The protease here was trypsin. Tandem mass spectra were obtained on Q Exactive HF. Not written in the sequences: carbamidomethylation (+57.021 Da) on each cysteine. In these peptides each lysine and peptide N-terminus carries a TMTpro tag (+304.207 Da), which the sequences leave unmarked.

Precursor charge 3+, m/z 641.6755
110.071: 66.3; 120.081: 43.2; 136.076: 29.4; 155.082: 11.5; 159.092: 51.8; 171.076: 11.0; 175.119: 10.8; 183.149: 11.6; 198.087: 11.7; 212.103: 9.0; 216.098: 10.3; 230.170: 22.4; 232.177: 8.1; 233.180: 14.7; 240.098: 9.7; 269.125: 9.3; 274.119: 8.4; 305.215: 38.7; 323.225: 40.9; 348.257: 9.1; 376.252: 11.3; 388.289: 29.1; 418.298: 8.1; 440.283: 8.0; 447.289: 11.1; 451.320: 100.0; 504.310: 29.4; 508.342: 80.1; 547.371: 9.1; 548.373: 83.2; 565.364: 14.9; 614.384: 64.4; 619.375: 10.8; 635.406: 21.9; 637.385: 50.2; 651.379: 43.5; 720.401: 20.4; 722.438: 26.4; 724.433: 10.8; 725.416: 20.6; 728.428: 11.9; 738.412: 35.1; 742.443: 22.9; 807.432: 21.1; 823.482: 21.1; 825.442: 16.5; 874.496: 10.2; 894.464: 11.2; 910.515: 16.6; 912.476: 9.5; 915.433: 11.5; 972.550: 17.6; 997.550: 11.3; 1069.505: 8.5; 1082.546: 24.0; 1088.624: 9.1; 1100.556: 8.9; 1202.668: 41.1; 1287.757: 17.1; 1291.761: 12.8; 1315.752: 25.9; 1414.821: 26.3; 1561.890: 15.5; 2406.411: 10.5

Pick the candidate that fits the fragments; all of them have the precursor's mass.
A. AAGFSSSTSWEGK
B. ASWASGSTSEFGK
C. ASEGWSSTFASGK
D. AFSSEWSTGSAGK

A, AAGFSSSTSWEGK.

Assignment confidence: near certain
Fragment annotation: 451.320 y1, 508.342 y2, 637.385 y3, 376.252 b1, 447.289 b2, 504.310 b3, 651.379 b4, 738.412 b5, 825.442 b6, 912.476 b7, 1100.556 b9, 619.375 y3-H2O, 720.401 b5-H2O, 807.432 b6-H2O, 894.464 b7-H2O, 1082.546 b9-H2O, 348.257 a1, 120.081 Imm-F, 159.092 Imm-W, 305.215 tag ion